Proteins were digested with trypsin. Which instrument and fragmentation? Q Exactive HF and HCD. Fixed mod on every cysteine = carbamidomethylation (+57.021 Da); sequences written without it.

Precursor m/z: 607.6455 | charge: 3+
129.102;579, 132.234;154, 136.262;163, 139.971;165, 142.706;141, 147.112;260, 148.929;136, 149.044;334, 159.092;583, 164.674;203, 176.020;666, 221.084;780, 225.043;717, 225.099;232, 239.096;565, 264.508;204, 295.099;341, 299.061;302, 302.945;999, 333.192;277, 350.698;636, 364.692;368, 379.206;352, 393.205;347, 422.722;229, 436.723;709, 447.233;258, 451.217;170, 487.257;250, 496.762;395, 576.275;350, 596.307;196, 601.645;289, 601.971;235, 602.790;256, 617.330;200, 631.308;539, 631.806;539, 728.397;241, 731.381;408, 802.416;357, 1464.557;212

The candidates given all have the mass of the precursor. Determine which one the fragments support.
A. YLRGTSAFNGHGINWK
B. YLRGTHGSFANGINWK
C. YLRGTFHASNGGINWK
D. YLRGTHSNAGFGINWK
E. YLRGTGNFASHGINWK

Candidate B. Counting the matched b and y ions gives 6 for A, 12 for B, 6 for C, 8 for D and 6 for E.

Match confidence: near certain
Ion assignments:
129.102	y1-H2O
147.112	y1
159.092	immonium W
333.192	y2
364.692	b6++
393.205	b7++
436.723	b8++
447.233	y3
601.645	p-H2O+++
601.971	p-NH3+++
602.790	b11++
617.330	y5
631.308	b12++
631.806	b12++ M+1
728.397	b6
731.381	y6
802.416	y7